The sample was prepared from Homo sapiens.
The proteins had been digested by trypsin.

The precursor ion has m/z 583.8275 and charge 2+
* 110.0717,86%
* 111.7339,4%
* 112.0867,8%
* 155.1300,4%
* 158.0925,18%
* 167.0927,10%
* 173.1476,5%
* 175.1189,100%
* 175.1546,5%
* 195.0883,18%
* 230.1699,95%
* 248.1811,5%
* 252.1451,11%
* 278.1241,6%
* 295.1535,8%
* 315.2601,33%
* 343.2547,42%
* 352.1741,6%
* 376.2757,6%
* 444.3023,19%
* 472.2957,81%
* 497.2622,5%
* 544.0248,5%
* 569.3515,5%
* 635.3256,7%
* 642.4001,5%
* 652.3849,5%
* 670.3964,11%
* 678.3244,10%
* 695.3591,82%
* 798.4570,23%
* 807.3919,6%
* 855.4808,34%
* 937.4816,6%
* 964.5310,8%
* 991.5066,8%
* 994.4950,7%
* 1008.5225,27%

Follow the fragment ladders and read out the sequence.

The uncharged mass of the precursor at m/z 583.8275 (2+) is 1165.640 Da.

y ladder (C-terminus first), start = water + proton (19.018):
y1 175.1189: +156.1011 = R
y? 497.2622: +322.1433 = residues not identified by this step
y? 695.3591: +198.0969 = possibly P + T (order not shown)
Between the last y ion and the whole peptide (MH+): 471.29 = possibly E + L/I, after taking off the terminal +229.16 (order not shown)

The b series goes from the N-terminus, and its starting value is a proton (1.007):
b1 343.2547: +342.2474 = L/I with the terminal +229.16
b2 472.2957: +129.0410 = E
b3 569.3515: +97.0558 = P
b4 670.3964: +101.0449 = T
b5 798.4570: +128.0606 = Q
b6 855.4808: +57.0238 = G
Step from the final b ion to the whole peptide (MH+ - H2O): 293.16 = possibly H + R (order not shown)

From b 855.4808, y 175.1189 and the neutral mass: 137.06 = H

(tmt)-LEPTQGHR is the matched peptide, and its calculated mass is 1165.641 Da. The ladders do not distinguish L from I.

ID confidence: 99%
Fragment matches: imm H at 110.0717, imm R-NH3 at 112.0867, y1-NH3 at 158.0925, int(GH-CO) at 167.0927, y1 at 175.1189, int(GH) at 195.0883, whole tag at 230.1699, y2-NH3 at 295.1535, a1 at 315.2601, b1 at 343.2547, y3-NH3 at 352.1741, a2 at 444.3023, b2 at 472.2957, y4 at 497.2622, b3 at 569.3515, a4 at 642.4001, b4-H2O at 652.3849, b4 at 670.3964, y6-NH3 at 678.3244, y6 at 695.3591, b5 at 798.4570, b6 at 855.4808